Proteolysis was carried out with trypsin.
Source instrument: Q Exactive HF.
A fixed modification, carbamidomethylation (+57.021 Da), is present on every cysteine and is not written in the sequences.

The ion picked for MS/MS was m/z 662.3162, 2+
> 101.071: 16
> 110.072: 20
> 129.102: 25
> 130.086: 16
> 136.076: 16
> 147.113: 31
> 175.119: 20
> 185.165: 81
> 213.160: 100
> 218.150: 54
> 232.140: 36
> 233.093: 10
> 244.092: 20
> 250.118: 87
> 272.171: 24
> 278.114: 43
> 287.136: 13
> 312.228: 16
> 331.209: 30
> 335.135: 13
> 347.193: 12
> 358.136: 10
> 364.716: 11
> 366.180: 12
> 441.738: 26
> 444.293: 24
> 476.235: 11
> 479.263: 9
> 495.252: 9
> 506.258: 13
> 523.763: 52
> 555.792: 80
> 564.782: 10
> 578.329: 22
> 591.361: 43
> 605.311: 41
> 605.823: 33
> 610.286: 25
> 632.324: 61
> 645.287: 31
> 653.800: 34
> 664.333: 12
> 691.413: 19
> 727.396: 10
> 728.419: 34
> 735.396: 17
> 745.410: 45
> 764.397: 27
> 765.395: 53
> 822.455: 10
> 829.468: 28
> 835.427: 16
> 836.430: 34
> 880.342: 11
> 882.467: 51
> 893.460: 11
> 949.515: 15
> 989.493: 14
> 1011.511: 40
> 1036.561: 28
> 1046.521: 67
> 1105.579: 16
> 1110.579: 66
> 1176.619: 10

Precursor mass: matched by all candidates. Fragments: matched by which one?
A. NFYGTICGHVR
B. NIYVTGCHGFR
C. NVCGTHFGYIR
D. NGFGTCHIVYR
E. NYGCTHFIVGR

NYGCTHFIVGR, listed as E. Ion matches (b and y): 1 for A, 1 for B, 2 for C, 1 for D and 15 for E.

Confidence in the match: 0.99
What each peak is: imm H at 110.072; imm Y at 136.076; y1 at 175.119; y2 at 232.140; a2 at 250.118; b2 at 278.114; y3 at 331.209; b3 at 335.135; b6-18^2 at 358.136; y6^2 at 364.716; y4 at 444.293; y8^2 at 495.252; y9^2 at 523.763; y5 at 591.361; p-17^2 at 653.800; y6 at 728.419; y7 at 829.468; b7 at 880.342; y8 at 989.493; y9 at 1046.521